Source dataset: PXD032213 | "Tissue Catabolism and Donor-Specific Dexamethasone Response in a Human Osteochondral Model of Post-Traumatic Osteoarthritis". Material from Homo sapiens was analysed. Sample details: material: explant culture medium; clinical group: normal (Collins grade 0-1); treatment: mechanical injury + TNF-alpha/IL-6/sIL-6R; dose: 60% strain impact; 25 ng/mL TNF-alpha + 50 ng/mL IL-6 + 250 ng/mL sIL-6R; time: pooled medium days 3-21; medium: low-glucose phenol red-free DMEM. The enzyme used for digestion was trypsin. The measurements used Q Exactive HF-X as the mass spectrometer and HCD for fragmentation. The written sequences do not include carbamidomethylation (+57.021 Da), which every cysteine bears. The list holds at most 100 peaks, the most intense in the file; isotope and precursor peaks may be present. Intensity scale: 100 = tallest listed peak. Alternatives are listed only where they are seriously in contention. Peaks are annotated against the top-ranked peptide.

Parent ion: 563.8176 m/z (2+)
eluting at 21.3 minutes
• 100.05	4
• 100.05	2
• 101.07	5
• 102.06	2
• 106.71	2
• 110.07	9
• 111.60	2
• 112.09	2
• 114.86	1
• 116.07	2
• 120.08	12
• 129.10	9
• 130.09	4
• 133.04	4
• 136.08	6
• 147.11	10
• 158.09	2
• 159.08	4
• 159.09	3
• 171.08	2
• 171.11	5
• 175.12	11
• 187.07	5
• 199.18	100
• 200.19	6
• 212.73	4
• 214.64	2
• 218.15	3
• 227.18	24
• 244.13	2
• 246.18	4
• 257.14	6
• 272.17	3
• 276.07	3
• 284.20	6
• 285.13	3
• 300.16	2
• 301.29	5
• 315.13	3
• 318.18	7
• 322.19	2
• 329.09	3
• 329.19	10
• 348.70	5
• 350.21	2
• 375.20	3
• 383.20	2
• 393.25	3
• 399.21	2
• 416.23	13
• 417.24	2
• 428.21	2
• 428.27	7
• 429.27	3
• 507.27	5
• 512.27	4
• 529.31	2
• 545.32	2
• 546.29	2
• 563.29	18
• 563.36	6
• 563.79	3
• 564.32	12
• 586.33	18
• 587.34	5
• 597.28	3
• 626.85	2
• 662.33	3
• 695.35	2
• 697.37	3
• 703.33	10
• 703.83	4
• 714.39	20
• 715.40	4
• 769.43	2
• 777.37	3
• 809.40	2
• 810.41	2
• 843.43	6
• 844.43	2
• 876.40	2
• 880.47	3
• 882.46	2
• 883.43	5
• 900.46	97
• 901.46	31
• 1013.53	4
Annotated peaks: 199.18: a2; 900.46: y9; 901.46: y9 M+1; 227.18: b2; 714.39: y7; 586.33: y6; 416.23: y4; 175.12: y1; 329.19: y3; 284.20: b3; 843.43: y8; 200.19: a2 M+1; 187.07: int. GE; 171.11: int. IG; 507.27: y10^2; 101.07: imm Q; 883.43: y9-17; 348.70: y7-18^2; 587.34: y6 M+1; 1013.53: y10; 159.08: int. GE-28; 715.40: y7 M+1; 272.17: y2; 697.37: y7-17; 315.13: int. GEQ; 882.46: y9-18; 844.43: y8 M+1; 529.31: y5; 158.09: y1-17; 102.06: imm E; 399.21: y4-17; 112.09: imm R-17
Best hit: LIGEQGISGPR
Reliability: almost certain, 99%
Chemical formula: C48H83N15O16; Calculated monoisotopic mass: 1125.6142 Da; Mass error: +5.7 ppm; Matched intensity: 65%; Species: Homo sapiens; Cleavage: one end was not made by the enzyme; Order not fixed by the main ion series: none